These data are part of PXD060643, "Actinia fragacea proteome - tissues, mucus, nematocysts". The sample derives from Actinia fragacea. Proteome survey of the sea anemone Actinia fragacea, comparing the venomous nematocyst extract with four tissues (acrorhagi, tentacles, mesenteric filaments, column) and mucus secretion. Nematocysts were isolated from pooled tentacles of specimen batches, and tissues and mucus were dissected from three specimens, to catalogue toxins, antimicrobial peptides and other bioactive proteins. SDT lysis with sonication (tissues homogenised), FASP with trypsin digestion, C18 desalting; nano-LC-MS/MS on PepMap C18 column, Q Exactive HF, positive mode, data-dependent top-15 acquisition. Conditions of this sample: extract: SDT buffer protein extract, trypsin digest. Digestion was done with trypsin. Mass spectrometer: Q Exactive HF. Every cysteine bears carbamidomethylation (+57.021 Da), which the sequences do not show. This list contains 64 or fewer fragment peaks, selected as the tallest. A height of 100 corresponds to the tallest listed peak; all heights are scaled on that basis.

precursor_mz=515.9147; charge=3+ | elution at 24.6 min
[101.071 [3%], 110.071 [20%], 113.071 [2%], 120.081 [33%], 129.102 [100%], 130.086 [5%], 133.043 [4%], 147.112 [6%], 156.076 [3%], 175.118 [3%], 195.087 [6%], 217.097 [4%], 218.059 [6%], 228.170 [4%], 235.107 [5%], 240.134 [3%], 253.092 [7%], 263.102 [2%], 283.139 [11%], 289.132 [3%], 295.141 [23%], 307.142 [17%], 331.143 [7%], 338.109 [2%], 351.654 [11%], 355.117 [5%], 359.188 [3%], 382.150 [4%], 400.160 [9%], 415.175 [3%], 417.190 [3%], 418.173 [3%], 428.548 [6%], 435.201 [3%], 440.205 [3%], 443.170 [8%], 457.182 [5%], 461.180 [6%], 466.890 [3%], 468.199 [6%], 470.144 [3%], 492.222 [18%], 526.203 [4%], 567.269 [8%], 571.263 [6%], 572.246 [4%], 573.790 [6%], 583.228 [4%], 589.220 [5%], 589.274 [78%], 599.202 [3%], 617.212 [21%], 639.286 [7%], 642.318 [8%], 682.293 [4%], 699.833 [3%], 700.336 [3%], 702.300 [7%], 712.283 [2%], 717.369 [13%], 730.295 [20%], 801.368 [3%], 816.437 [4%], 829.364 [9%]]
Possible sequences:
#1 FDHGCIVKPGQCK: firm
PTMs: only the fixed ones; Monoisotopic mass: 1544.7228 Da; Precursor mass error: -0.3 ppm; Matched intensity: 88%; Observed mass: 1544.722 Da; Termini: one end was not made by the enzyme
Annotation:
[101.071 [3%] imm(Q), 110.071 [20%] imm(H), 113.071 [2%] unknown, 120.081 [33%] imm(F), 129.102 [100%] y1-H2O, 130.086 [5%] y1-NH3, 133.043 [4%] imm(C(cam)), 147.112 [6%] y1, 156.076 [3%] unknown, 175.118 [3%] unknown, 195.087 [6%] HG internal, 217.097 [4%] unknown, 218.059 [6%] GC internal, 228.170 [4%] VK internal, 235.107 [5%] a2, 240.134 [3%] unknown, 253.092 [7%] DH internal, 263.102 [2%] b2, 283.139 [11%] PGQ internal, 289.132 [3%] y2-H2O, 295.141 [23%] y5 2+, 307.142 [17%] y2, 331.143 [7%] GCI internal, 338.109 [2%] unknown, 351.654 [11%] unknown, 355.117 [5%] HGC internal, 359.188 [3%] y6 2+, 382.150 [4%] b3-H2O, 400.160 [9%] b3, 415.175 [3%] unknown, 417.190 [3%] y3-H2O, 418.173 [3%] y3-NH3, 428.548 [6%] y11 3+, 435.201 [3%] y3, 440.205 [3%] unknown, 443.170 [8%] PGQC internal, 457.182 [5%] b4, 461.180 [6%] unknown, 466.890 [3%] y12 3+, 468.199 [6%] HGCI internal, 470.144 [3%] DHGC internal, 492.222 [18%] y4, 526.203 [4%] unknown, 567.269 [8%] unknown, 571.263 [6%] unknown, 572.246 [4%] y5-NH3, 573.790 [6%] y10 2+, 583.228 [4%] unknown, 589.220 [5%] a5, 589.274 [78%] y5, 599.202 [3%] b5-H2O, 617.212 [21%] b5, 639.286 [7%] unknown, 642.318 [8%] y11 2+, 682.293 [4%] unknown, 699.833 [3%] y12 2+, 700.336 [3%] y6-NH3, 702.300 [7%] a6, 712.283 [2%] b6-H2O, 717.369 [13%] y6, 730.295 [20%] b6, 801.368 [3%] a7, 816.437 [4%] y7, 829.364 [9%] b7]